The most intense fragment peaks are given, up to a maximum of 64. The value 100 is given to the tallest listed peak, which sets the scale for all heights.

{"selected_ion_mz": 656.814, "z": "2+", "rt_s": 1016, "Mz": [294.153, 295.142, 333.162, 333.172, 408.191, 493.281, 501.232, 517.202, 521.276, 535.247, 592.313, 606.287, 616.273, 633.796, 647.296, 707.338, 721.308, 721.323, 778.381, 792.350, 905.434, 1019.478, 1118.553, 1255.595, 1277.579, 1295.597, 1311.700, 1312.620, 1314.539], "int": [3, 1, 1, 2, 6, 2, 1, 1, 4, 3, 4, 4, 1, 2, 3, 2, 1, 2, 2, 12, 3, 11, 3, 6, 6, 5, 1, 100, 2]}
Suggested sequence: GHVNIADAMAGEK [very high, 99%]
Chemical formula: C54H89N17O19S | Intensity explained: 87% | Backbone bonds with an ion: 9 of 12 | Measured neutral mass: 1311.613 Da | Residues whose order the peaks leave open: M9-A10, G11-K13
Peaks accounted for: 333.172 (y3 +GEK) | 535.247 (y5 +MA) | 606.287 (y6 +A) | 721.323 (y7 +D) | 792.350 (y8 +A) | 905.434 (y9 +I) | 1019.478 (y10 +N) | 1118.553 (y11 +V) | 1255.595 (y12 +H) | 294.153 (b3 +GHV) | 408.191 (b4 +N) | 521.276 (b5 +I) | 592.313 (b6 +A) | 707.338 (b7 +D) | 778.381 (b8 +A) | 501.232 (y10-H2O^2) | 493.281 (a5) | 1312.620 (prec)

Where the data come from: The peptides come from proteins digested with trypsin.